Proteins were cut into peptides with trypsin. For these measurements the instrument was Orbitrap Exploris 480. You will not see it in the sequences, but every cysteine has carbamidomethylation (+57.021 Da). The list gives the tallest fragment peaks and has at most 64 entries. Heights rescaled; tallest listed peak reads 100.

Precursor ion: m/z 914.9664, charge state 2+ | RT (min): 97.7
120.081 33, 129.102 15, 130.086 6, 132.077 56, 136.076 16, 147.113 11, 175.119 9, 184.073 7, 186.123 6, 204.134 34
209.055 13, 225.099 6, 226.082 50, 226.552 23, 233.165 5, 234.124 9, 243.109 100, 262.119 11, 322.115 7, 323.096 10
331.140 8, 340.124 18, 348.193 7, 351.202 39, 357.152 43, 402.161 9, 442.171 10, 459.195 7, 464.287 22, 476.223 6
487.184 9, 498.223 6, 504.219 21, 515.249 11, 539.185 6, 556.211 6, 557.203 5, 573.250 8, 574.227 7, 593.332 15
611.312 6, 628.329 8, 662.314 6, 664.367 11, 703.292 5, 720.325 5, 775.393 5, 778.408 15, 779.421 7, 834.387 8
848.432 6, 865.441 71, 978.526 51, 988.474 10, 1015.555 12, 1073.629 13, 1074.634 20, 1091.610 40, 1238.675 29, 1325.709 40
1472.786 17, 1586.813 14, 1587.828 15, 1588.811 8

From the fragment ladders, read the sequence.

With a charge of 2+, the precursor at m/z 914.9664 amounts to 1827.918 Da as a neutral molecule.

y series, reading in from the C-terminus, initial value water plus a proton (19.018):
y1 147.113: +128.095 = K
y2 204.134: +57.021 = G
y3 351.202: +147.068 = F
y4 464.287: +113.085 = L/I
y5 593.332: +129.045 = E
y6 664.367: +71.035 = A
y7 778.408: +114.041 = N
y8 865.441: +87.033 = S
y9 978.526: +113.085 = L/I
y10 1091.610: +113.084 = L/I
y11 1238.675: +147.065 = F
y12 1325.709: +87.034 = S
y13 1472.786: +147.077 = F
y14 1586.813: +114.027 = N
Remainder from the last y ion to MH+: 242.11 = possibly E + L/I, or N + Q (order not shown)

b series, N-terminal residue first, counted from a proton (1.007):
b2 243.109: +242.102 = possibly N + Q (order not shown)
b3 357.152: +114.043 = N
b4 504.219: +147.067 = F

Partial sequence: (242.102 Da)NFSFLLSNAELFGK. I and L are not distinguished.

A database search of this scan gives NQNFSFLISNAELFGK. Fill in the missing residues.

The gap of 242.102 is NQ, calculated 242.102.
Whole peptide: calculated 1827.916 Da, measured 1827.918.

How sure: 0.99
Fragment assignments: 147.113 y1, 204.134 y2, 351.202 y3, 464.287 y4, 593.332 y5, 664.367 y6, 778.408 y7, 865.441 y8, 978.526 y9, 1091.610 y10, 1238.675 y11, 1325.709 y12, 1472.786 y13, 1586.813 y14, 243.109 b2, 357.152 b3, 504.219 b4, 129.102 y1-H2O, 130.086 y1-NH3, 186.123 y2-H2O, 225.099 b2-H2O, 226.082 b2-NH3, 340.124 b3-NH3, 574.227 b5-NH3, 476.223 a4, 234.124 int. NF-CO, 262.119 int. NF, 348.193 int. SFL, 402.161 int. SNAE, 120.081 immonium F, 1587.828 y14 isotope